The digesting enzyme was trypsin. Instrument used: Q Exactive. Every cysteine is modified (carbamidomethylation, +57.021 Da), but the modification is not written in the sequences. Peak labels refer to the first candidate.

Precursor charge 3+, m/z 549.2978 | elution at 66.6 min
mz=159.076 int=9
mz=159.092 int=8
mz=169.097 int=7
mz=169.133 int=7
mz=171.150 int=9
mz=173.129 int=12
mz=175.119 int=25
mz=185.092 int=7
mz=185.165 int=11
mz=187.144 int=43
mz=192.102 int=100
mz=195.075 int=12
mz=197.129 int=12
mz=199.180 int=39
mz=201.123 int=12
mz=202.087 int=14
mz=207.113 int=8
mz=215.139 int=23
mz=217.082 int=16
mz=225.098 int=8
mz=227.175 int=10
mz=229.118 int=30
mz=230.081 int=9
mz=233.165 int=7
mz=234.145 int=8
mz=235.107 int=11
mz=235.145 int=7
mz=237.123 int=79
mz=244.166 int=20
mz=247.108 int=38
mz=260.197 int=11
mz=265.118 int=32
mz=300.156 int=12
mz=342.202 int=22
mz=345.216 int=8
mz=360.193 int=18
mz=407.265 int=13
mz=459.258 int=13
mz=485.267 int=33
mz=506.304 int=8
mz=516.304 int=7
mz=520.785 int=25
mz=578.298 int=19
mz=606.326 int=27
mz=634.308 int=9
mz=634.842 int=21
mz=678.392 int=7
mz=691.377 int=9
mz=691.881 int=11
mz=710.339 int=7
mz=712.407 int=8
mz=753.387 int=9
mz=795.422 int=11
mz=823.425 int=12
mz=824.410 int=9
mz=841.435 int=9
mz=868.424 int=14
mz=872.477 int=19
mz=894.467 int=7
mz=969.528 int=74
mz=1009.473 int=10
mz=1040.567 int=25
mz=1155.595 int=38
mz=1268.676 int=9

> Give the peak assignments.
y2 +IK (260.197), y3 +F (407.265), y5 +RD (678.392), y7 +GH (872.477), y8 +P (969.528), y8++ (485.267), y9 +A (1040.567), y9++ (520.785), y10 +D (1155.595), y10++ (578.298), y11 +I (1268.676), y11++ (634.842), y12++ +I (691.377), b2 +YT (265.118), b2-H2O (247.108), b3-H2O (360.193), a2 (237.123), internal AP (169.097), internal TI-CO (187.144), internal TI-H2O (197.129), internal II-CO (199.180), internal ID-CO (201.123), internal TI (215.139), internal II (227.175), internal ID (229.118), internal IDA (300.156), internal IID (342.202), internal PGHRDF (710.339), y12++ isotope (691.881)

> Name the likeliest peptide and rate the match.
YTIIDAPGHRDFIK
How sure: 99%
Other candidates: none close

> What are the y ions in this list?
y2, y3, y5, y7, y8, y9, y10, y11 and y12.

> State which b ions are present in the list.
b2.

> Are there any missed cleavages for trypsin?
1, after R10.